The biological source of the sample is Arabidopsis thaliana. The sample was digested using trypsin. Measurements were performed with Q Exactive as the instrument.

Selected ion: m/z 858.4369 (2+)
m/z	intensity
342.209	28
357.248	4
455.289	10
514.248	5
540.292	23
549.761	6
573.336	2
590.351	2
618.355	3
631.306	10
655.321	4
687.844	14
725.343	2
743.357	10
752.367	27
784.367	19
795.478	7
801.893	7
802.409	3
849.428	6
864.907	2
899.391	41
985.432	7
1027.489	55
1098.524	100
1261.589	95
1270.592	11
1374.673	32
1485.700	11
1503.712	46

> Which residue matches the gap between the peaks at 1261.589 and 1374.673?
Between the peaks lies a gap of 113.084, matching leucine or isoleucine (L/I), for which the residue mass is 113.084.

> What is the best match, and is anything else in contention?
LVELYAKDEDAFFR
Chance of being right: 0.99

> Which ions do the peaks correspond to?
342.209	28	b3
357.248	4	unassigned
455.289	10	b4
514.248	5	y8++
540.292	23	y4
549.761	6	y9++
573.336	2	unassigned
590.351	2	unassigned
618.355	3	b5
631.306	10	y10++
655.321	4	y5
687.844	14	y11++
725.343	2	unassigned
743.357	10	y12-H2O++
752.367	27	y12++
784.367	19	y6
795.478	7	unassigned
801.893	7	y13++
802.409	3	unassigned
849.428	6	precursor-H2O++
864.907	2	unassigned
899.391	41	y7
985.432	7	unassigned
1027.489	55	y8
1098.524	100	y9
1261.589	95	y10
1270.592	11	unassigned
1374.673	32	y11
1485.700	11	y12-H2O
1503.712	46	y12